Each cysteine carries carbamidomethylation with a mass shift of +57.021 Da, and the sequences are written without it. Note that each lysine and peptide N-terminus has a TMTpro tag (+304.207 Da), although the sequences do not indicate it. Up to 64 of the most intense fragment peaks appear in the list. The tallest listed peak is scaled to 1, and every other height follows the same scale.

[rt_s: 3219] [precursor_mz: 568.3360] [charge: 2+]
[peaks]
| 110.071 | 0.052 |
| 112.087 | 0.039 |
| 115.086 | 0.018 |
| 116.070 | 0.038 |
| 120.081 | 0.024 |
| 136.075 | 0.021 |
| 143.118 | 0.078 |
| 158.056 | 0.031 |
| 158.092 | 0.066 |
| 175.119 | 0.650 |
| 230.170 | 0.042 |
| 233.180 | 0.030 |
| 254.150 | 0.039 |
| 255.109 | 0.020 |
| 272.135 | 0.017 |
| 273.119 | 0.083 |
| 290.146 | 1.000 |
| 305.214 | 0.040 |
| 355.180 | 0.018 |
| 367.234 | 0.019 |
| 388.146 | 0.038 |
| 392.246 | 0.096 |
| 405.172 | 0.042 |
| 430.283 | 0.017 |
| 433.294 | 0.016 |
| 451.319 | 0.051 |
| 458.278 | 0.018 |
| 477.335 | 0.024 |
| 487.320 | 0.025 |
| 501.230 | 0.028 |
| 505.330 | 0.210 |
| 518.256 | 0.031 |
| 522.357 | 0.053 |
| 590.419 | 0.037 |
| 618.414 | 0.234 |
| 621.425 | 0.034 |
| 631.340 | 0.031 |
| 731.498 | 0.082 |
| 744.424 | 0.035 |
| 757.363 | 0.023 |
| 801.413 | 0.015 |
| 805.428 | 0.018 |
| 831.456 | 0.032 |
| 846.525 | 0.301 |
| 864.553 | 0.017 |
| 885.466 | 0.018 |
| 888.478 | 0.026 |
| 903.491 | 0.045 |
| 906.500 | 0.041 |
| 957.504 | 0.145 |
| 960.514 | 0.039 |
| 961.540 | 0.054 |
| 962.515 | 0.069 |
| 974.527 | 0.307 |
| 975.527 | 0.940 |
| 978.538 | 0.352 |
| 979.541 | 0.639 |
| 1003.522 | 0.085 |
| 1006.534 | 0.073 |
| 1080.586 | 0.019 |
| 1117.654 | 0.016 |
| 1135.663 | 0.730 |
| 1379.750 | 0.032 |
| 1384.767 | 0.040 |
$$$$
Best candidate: SLILDDR (0.90); alternatively SIILDDR (0.10)
Modifications: only the fixed ones | Formula: C43[13C]7H87N11[15N]2O16 | Monoisotopic mass: 1134.6569 Da | Precursor error: +0.5 ppm | Intensity explained: 51% | Backbone bonds with an ion: 6 of 6 | Residues the ladder does not order: none
Peak labels, taking the likeliest candidate: y2 = 290.146, prec = 1135.663, y1 = 175.119, b5 = 846.525, b3 = 618.414, b2 = 505.330, b1 = 392.246, y2-17 = 273.119, b4 = 731.498, y1-17 = 158.092, y3 = 405.172, tag ion = 305.214, Imm-R-17 = 112.087, y3-17 = 388.146, a3 = 590.419, y6 = 744.424, y4 = 518.256, y5 = 631.340, y4-17 = 501.230, b2-18 = 487.320, a2 = 477.335, y2-18 = 272.135

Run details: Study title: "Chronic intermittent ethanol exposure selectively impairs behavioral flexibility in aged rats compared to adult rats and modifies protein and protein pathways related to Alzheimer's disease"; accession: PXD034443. The sample under study is from Rattus norvegicus. Proteolytic enzyme: trypsin. Recorded on Q Exactive HF.